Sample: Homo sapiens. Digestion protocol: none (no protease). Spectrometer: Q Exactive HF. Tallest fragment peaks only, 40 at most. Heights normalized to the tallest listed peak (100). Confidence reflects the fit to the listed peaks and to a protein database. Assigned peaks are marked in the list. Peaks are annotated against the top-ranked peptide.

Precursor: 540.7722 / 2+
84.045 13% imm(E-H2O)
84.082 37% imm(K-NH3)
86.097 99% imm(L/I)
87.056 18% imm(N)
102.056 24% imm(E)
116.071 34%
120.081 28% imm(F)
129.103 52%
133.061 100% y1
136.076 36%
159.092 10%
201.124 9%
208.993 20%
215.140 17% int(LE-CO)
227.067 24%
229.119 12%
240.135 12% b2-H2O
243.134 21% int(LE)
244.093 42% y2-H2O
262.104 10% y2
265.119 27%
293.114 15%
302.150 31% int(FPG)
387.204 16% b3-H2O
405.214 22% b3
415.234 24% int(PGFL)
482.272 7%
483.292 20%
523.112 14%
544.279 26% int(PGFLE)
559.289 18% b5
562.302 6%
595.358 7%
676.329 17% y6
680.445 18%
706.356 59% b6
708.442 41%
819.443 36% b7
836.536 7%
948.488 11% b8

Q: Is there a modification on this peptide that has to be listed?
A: No, nothing to report.

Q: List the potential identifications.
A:
#1 KEFPGFLEN 0.99

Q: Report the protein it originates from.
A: Protein S100-A10 (S100A10, P60903), residues 37 to 45.

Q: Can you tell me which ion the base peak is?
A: m/z 133.061 corresponds to y1, i.e. the last residue (N), charge 1+.